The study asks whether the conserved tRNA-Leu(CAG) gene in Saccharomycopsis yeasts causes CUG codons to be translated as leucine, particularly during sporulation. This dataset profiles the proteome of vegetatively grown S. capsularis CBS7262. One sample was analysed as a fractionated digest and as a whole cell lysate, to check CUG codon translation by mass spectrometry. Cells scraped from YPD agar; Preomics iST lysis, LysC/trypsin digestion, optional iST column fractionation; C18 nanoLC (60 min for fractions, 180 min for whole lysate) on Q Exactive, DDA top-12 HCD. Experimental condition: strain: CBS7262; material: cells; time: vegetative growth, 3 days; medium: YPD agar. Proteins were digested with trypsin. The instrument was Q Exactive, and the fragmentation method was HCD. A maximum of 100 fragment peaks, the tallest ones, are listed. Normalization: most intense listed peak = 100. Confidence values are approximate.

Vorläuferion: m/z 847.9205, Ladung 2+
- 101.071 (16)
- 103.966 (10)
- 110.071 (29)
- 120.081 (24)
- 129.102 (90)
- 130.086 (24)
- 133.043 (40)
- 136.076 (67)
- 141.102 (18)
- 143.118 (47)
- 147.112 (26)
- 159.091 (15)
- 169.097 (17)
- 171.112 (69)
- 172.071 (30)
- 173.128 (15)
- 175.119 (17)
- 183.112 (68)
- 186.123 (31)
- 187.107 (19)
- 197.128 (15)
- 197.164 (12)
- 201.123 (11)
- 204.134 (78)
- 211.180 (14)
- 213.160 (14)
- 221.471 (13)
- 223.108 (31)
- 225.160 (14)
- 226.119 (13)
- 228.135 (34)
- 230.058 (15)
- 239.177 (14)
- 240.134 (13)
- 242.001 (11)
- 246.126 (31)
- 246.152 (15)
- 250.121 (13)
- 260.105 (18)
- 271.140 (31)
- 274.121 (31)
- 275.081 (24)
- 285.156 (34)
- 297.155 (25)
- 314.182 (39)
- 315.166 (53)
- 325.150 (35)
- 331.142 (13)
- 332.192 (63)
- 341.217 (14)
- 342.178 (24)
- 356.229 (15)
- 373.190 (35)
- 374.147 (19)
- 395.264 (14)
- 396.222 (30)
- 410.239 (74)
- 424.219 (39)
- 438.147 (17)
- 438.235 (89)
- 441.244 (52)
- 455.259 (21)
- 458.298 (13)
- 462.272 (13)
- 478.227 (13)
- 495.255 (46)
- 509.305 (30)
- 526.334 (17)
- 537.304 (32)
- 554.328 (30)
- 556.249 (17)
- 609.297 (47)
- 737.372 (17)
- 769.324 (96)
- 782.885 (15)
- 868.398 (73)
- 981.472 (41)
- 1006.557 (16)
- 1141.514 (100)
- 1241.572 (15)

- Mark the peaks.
  101.071: immonium Q
129.102: y1-H2O
130.086: y1-NH3
133.043: immonium C(cam)
136.076: immonium Y
143.118: a2
147.112: y1
171.112: b2
172.071: internal GN
186.123: y2-H2O
187.107: y2-NH3
204.134: y2
213.160: internal LV
228.135: internal GLG
246.126: internal C(cam)L-CO
260.105: internal VC(cam)
271.140: internal GNV
274.121: internal C(cam)L
275.081: internal C(cam)N
285.156: internal LGN
314.182: y3-H2O
315.166: y3-NH3
332.192: y3
341.217: b4
342.178: internal GLGN
373.190: internal VC(cam)L
374.147: internal NVC(cam)
438.235: b5-NH3
455.259: b5
478.227: y4-NH3
495.255: y4
526.334: a6
537.304: b6-NH3
554.328: b6
609.297: y5
769.324: y6
868.398: y7
981.472: y8
1141.514: y9

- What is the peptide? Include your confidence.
  IGLGNVC(cam)LVC(cam)NYQGK, probability 99%

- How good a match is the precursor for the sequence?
  Calc. m/z 847.9213, error -0.9 ppm.